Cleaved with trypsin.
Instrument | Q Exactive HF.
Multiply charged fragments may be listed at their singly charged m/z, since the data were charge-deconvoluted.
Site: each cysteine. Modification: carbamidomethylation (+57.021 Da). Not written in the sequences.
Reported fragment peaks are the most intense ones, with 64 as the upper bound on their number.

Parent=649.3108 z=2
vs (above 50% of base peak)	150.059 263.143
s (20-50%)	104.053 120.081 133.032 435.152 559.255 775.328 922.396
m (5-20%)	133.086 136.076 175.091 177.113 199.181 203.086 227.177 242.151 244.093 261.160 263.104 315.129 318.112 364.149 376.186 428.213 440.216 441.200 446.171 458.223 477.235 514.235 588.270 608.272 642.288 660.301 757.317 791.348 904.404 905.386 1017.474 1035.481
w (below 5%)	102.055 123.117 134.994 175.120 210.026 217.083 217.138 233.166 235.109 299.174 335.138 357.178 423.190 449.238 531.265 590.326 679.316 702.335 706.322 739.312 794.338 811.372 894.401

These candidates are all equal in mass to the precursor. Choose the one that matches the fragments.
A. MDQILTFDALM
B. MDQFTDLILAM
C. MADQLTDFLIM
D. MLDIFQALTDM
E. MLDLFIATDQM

Answer: C

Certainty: 0.99
Peaks accounted for: [(104.053, "imm M"), (120.081, "imm F"), (150.059, "y1"), (175.091, "a2"), (199.181, "int. LI-28"), (203.086, "b2"), (217.083, "int. TD"), (227.177, "int. LI"), (233.166, "int. FL-28"), (235.109, "int. DF-28"), (242.151, "int. QL"), (244.093, "int. DQ"), (261.160, "int. FL"), (263.104, "int. DF"), (263.143, "y2"), (315.129, "int. ADQ"), (318.112, "b3"), (357.178, "int. DQL"), (364.149, "int. TDF"), (376.186, "int. DFL"), (428.213, "int. ADQL"), (446.171, "b4"), (458.223, "int. DQLT"), (477.235, "int. LTDF"), (559.255, "b5"), (642.288, "b6-18"), (660.301, "b6"), (757.317, "b7-18"), (775.328, "b7"), (894.401, "a8"), (922.396, "b8"), (1017.474, "b9-18"), (1035.481, "b9")]